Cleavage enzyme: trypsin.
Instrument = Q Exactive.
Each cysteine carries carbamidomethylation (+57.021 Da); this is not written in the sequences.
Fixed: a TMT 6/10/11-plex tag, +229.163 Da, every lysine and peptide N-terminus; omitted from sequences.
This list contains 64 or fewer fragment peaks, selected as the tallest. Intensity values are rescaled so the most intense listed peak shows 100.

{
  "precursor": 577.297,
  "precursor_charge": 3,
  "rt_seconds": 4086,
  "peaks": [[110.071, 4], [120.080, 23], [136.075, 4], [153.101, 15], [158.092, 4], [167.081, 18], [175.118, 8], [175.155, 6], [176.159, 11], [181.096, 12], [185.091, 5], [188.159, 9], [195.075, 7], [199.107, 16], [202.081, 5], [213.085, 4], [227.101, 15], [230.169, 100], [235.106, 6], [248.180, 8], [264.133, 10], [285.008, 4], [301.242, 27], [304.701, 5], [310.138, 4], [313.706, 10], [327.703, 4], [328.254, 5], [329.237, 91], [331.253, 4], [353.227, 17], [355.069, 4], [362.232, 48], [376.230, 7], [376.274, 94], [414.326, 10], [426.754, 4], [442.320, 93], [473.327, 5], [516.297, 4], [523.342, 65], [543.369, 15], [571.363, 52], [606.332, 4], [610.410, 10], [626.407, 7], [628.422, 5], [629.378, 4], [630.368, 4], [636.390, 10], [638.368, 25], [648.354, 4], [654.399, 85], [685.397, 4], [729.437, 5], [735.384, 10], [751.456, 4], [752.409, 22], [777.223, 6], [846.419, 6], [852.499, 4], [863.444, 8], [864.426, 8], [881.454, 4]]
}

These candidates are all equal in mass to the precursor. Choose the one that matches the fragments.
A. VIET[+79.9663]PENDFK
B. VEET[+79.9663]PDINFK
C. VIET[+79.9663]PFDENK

VIET[+79.9663]PENDFK, option A.

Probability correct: 0.99
Peak identities:
ion	m/z
cleaved tag	230.17
y1	376.27
b2	442.32
b1	329.24
b4-H3PO4	654.40
y2	523.34
b3	571.36
a1	301.24
y3	638.37
imm. F	120.08
y4	752.41
internal PE-CO	199.11
a3	543.37
internal PE	227.10
y4-NH3	735.38
a2	414.33
y5-NH3	864.43
y5-H2O	863.44
b5-H3PO4	751.46
y5	881.45